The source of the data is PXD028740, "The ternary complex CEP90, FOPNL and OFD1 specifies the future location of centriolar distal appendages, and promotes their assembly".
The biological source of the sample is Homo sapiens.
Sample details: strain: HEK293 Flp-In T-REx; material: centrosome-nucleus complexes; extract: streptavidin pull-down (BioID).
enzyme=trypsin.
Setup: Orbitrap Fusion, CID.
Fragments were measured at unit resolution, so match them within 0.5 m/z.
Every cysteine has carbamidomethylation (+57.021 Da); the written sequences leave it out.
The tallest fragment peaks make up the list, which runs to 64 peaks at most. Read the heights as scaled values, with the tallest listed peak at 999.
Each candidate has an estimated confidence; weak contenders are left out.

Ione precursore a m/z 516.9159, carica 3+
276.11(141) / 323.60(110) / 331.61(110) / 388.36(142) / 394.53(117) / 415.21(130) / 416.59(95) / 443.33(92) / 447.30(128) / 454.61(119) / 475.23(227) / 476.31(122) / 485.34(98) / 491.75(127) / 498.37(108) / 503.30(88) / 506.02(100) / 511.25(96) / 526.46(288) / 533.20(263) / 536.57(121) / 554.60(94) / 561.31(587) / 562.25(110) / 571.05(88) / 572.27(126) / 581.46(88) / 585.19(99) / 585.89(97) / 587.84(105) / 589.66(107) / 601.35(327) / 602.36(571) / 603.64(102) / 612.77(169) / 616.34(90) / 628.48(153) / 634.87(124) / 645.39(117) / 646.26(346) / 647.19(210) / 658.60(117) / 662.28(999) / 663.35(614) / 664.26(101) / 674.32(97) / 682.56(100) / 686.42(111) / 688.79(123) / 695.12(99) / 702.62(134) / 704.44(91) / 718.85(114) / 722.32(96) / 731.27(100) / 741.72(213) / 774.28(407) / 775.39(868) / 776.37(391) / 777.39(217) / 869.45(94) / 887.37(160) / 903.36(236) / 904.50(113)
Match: AADCDLQITNAQTK
Confidence: 90%
Runners-up: n/a
Precursor error: +0.6 ppm
Matched intensity: 36%
Backbone bonds with an ion: 5 of 13
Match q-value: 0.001
Protein: E3 ubiquitin-protein ligase RBBP6 (RBBP6, Q7Z6E9)
Residues: 41-54
Taxon: Homo sapiens
Stretches of unproven order: A1-D5, L6-Q7, A11-K14
Fragment matches: y4 = 447.30, y5 = 561.31, y6 = 662.28, y7 = 775.39, y7++ = 388.36, b5 = 533.20, b7 = 774.28, b8 = 887.37, b6 or y11++ = 646.26, y5 M+1 = 562.25, y7 M+1 = 776.37